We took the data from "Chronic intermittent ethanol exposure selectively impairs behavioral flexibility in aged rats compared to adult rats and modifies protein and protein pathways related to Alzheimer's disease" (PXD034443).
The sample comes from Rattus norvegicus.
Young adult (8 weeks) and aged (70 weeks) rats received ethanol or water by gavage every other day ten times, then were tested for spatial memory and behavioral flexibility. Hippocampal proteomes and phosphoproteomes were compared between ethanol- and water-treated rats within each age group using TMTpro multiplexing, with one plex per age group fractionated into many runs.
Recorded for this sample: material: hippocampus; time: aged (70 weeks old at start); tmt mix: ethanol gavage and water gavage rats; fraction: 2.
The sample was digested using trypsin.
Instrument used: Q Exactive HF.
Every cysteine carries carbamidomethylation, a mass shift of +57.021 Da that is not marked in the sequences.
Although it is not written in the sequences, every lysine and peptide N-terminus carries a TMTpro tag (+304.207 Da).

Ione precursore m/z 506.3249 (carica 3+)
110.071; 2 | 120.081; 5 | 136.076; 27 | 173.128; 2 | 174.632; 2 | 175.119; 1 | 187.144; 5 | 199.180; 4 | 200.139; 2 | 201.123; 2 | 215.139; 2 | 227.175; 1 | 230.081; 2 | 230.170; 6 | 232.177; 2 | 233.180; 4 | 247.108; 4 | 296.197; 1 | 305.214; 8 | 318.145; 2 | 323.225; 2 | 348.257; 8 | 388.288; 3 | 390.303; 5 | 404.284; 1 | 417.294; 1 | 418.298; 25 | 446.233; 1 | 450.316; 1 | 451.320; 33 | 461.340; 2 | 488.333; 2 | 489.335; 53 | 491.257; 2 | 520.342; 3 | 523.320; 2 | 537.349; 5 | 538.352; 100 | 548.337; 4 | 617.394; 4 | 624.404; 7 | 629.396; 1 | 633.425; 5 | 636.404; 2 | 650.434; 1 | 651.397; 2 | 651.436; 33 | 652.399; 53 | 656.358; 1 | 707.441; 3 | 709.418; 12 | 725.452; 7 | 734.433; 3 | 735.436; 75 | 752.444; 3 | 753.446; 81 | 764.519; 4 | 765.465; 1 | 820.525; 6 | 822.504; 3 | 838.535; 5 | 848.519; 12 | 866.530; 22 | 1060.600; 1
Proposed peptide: LAYTLLSK
Confidence: 0.99
Intensity explained: 84% | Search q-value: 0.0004 | Neutral mass: 1515.953 Da | Residues the ladder does not order: none
Peak identities:
451.320  y1 +K
538.352  y2 +S
651.436  y3 +L
764.519  y4 +L
418.298  b1 +L
489.335  b2 +A
652.399  b3 +Y
753.446  b4 +T
866.530  b5 +L
520.342  y2-H2O
633.425  y3-H2O
735.436  b4-H2O
848.519  b5-H2O
390.303  a1
461.340  a2
624.404  a3
725.452  a4
838.535  a5
173.128  LS-CO internal
187.144  TL-CO internal
199.180  LL-CO internal
201.123  LS internal
215.139  TL internal
227.175  LL internal
136.076  imm(Y)
305.214  whole tag